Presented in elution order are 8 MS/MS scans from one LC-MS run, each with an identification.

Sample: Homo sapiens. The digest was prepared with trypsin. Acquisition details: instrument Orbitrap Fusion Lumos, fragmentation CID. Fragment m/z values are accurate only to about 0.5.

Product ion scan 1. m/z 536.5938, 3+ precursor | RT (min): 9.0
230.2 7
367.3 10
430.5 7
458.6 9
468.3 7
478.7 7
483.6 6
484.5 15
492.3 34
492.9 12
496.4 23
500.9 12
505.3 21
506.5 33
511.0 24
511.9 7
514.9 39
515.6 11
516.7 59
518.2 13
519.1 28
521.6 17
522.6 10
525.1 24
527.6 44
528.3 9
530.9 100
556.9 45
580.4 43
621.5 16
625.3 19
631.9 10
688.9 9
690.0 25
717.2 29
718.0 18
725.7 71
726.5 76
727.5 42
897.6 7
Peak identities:
367.3  b1+
468.3  a2+
478.7  b10+++
492.3  y8++
496.4  b2+
514.9  b6++
530.9  p-H2O+++
556.9  y9++
580.4  y5+
621.5  y10++
625.3  b3+
631.9  b8++
688.9  b9++
717.2  b10++
Ranked matches:
1. (tmt)-HEEC(cam)SRPHNGR 99%
Modified residues: a TMT 6/10/11-plex tag on the N-terminus and carbamidomethylation on C4 | Species: Homo sapiens | Residues the ladder does not order: C4-R6, P7-H8

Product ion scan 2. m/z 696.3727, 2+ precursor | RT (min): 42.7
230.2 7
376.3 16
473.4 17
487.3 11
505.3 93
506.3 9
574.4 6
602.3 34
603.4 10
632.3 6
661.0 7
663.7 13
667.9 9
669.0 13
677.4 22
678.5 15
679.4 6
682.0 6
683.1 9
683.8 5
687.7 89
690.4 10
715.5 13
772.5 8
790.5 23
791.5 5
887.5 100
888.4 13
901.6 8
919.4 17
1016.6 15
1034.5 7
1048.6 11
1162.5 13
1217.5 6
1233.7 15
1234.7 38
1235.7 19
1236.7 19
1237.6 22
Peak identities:
376.3  y1+
473.4  b2+
487.3  y2-H2O+
505.3  y2+
506.3  y2+ isotope
574.4  a3+
602.3  b3+
677.4  y4+
687.7  p-H2O++
715.5  b4+
790.5  y5+
791.5  y5+ isotope
887.5  b6+
888.4  b6+ isotope
901.6  y6-H2O+
919.4  y6+
1016.6  b7+
1048.6  y7+
Ranked matches:
1. (tmt)-NEELGDEK(tmt) 99%
Modified residues: a TMT 6/10/11-plex tag on the N-terminus and a TMT 6/10/11-plex tag on K8 | Species: Homo sapiens | Residues the ladder does not order: G5-D6

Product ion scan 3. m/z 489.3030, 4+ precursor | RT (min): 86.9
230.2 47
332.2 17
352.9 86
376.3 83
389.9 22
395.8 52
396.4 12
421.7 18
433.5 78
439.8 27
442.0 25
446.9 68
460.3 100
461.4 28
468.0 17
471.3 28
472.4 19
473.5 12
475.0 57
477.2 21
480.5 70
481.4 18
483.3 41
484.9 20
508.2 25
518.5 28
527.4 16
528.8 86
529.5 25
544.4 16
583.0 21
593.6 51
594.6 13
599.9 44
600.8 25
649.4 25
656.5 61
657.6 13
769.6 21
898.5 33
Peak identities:
352.9  y5+++
376.3  y1+
433.5  y2+
460.3  y4++
484.9  p-H2O++++
508.2  b9+++
518.5  b7++
527.4  b3+
528.8  y5++
583.0  b8++
593.6  y6++
656.5  b4+
657.6  b4+ isotope
769.6  b5+
898.5  b6+
Ranked matches:
1. (tmt)-LALELEHEK(tmt)GK(tmt) 99%
Modified residues: a TMT 6/10/11-plex tag on the N-terminus, a TMT 6/10/11-plex tag on K9 and a TMT 6/10/11-plex tag on K11 | Species: Homo sapiens | Residues the ladder does not order: L1-L3

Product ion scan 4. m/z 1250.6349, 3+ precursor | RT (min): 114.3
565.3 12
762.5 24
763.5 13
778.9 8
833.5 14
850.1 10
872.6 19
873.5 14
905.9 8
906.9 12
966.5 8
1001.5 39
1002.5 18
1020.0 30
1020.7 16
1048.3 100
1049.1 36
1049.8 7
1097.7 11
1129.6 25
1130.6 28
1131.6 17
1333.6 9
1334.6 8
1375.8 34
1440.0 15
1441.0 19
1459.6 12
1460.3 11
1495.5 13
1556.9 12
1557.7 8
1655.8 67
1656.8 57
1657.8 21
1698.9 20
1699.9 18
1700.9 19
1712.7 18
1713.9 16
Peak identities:
565.3  y9++
762.5  y5+
763.5  y5+ isotope
778.9  b12++
833.5  y6+
850.1  y14++
872.6  b6+
905.9  b15++
906.9  y15++
1001.5  b7+
1002.5  b7+ isotope
1020.0  y17++
1048.3  y18++
1097.7  y19++
1129.6  y9+
1440.0  y25++
1459.6  b25++
1556.9  b12+
1557.7  b12+ isotope
1655.8  b13+
1656.8  b13+ isotope
1698.9  y14+
1699.9  y14+ isotope
1712.7  b14+
1713.9  b14+ isotope
Ranked matches:
1. (tmt)-QQDATVEPETEVVGPELPDDLEPQAAPTSTK(tmt) 90%
Modified residues: a TMT 6/10/11-plex tag on the N-terminus and a TMT 6/10/11-plex tag on K31 | Species: Homo sapiens | Residues the ladder does not order: Q1-V6, P8-V12, P18-E22, P23-A25, P27-K31

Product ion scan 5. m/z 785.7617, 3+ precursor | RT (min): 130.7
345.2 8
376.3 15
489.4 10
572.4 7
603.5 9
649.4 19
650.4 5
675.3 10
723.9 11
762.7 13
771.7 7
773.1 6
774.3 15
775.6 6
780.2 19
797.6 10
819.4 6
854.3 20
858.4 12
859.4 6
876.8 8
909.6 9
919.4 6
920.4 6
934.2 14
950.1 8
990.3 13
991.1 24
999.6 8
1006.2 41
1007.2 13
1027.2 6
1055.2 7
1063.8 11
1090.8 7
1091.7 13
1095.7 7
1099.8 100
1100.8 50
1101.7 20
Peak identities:
345.2  b1+
376.3  y1+
489.4  y2+
572.4  b3+
649.4  y3+
650.4  y3+ isotope
723.9  b10++
762.7  y4+
780.2  p-H2O+++
797.6  b11++
854.3  b12++
858.4  b5-NH3+
859.4  b5-NH3+ isotope
909.6  y5+
934.2  b13++
1006.2  y14++
Ranked matches:
1. (tmt)-DINFRPQMSQFLC(cam)LK(tmt) 99%
Modified residues: a TMT 6/10/11-plex tag on the N-terminus, carbamidomethylation on C13 and a TMT 6/10/11-plex tag on K15 | Species: Homo sapiens | Residues the ladder does not order: I2-N3, F4-Q10

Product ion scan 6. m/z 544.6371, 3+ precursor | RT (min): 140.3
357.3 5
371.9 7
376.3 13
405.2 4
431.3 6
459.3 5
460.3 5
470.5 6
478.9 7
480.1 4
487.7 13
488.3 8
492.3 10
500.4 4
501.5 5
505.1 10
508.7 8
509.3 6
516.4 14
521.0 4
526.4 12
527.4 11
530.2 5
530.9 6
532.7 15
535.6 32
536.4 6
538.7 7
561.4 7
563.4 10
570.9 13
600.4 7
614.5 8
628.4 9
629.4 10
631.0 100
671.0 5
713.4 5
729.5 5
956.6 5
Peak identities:
405.2  y3+
459.3  a2+
478.9  b6++
492.3  y4+
526.4  b7-H2O++
535.6  b7++
563.4  y5+
570.9  b8++
600.4  b3+
614.5  b9++
713.4  b4+
729.5  b11++
956.6  b6+
Ranked matches:
1. (tmt)-QEIIQDLASMVR 90%
2. (tmt)-QEIIQDLAAM(ox)VR 5%
The fragments do not clearly separate these candidates.
Modified residues: a TMT 6/10/11-plex tag on the N-terminus | Species: Homo sapiens | Residues the ladder does not order: Q1-I3, Q5-D6, M10-V11

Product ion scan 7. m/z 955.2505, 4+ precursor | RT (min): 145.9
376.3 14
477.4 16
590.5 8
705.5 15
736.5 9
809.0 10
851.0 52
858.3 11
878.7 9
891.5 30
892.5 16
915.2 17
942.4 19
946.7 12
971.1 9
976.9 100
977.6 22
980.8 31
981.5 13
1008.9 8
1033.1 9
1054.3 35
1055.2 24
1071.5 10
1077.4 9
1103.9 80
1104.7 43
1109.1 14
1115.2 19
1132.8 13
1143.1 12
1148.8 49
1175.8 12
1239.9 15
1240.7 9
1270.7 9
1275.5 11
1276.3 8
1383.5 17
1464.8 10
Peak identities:
376.3  y1+
477.4  y2+
590.5  y3+
705.5  y4+
858.3  b10++
891.5  y6+
892.5  y6+ isotope
915.2  b11++
980.8  b12++
1054.3  b13++
1103.9  b14++
1175.8  b16++
1239.9  b17++
1275.5  b18++
Ranked matches:
1. (tmt)-LTK(tmt)EEILENWNMFVGSQATNYGEDLTK(tmt) 99%
Modified residues: a TMT 6/10/11-plex tag on the N-terminus, a TMT 6/10/11-plex tag on K3 and a TMT 6/10/11-plex tag on K27 | Species: Homo sapiens | Residues the ladder does not order: L1-W10, G15-S16, T19-Y21, G22-E23

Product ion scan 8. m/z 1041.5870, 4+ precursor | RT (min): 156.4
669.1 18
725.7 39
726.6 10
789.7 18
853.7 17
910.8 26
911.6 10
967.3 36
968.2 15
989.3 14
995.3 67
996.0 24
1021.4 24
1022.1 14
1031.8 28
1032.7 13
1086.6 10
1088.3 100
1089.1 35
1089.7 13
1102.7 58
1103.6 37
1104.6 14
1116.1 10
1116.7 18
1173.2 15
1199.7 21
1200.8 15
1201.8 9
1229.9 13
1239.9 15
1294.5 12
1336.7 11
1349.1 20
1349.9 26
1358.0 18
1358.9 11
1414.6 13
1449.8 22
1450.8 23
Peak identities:
669.1  b10++
725.7  b11++ or y11++
789.7  b12++
853.7  b13++
910.8  b14++
967.3  b15++
995.3  y16++
1031.8  b16++
1086.6  b8+
1088.3  b17++
1102.7  y8+
1103.6  y8+ isotope
1116.1  y18++
1173.2  y19++
1199.7  b9+
1200.8  b9+ isotope
1229.9  y20++
1336.7  b10+
1358.0  y22++ or b22++
1414.6  y23++
1449.8  b11+ or y11+
Ranked matches:
1. (tmt)-IAELEMGLLHLQQNIEIPEISLPIHPMITNVAK(tmt) 90%
Modified residues: a TMT 6/10/11-plex tag on the N-terminus and a TMT 6/10/11-plex tag on K33 | Species: Homo sapiens | Residues the ladder does not order: I1-L8, L11-Q12, P18-H25, P26-K33